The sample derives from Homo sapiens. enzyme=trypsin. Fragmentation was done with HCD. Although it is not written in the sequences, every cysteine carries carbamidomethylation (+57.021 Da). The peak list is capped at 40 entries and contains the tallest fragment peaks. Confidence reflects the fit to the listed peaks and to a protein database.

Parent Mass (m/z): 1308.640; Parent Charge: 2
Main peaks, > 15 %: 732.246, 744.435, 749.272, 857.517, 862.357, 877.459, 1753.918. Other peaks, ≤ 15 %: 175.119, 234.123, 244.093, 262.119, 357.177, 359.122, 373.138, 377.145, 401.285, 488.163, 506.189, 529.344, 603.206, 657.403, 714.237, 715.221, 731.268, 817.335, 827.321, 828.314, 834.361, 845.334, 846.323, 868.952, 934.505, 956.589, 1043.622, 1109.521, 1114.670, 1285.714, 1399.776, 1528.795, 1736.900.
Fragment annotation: y1 +R 175.119; y3 +II 401.285; y4 +Q 529.344; y5 +Q 657.403; y6 +S 744.435; y7 +I 857.517; y8 +V 956.589; y9 +S 1043.622; y12 +GNA 1285.714; y13 +N 1399.776; y14 +E 1528.795; y16 +PQ 1753.918; y16(2+) 877.459; b2 +NF 262.119; b3 +D 377.145; b4 +E 506.189; b6 +NE 749.272; b7 +I 862.357; y16-17 1736.900; y16-17(2+) 868.952; b5-17 603.206; b6-18 731.268; b6-17 732.246; b7-17 845.334; a2 234.123; a7 834.361; internal-EN 244.093; internal-NEI 357.177; internal-DEN 359.122; internal-ENE 373.138; internal-DENE 488.163
Potential peptides:
- NFDENEIPQENGNASVISQQIIR isolated at M+1 | 90%
PTMs: none | Elemental formula: C110H175N33O41 | Cleavages seen: 16 of 22 | Protein: Vasculin (GPBP1, Q86WP2) | Protein positions: 346-368 | Protein's organism: Homo sapiens | Precursor neutral mass: 2615.265 Da (M+1 peak) | Order taken from the database: N1-F2, N5-E6, P8-Q9, G12-A14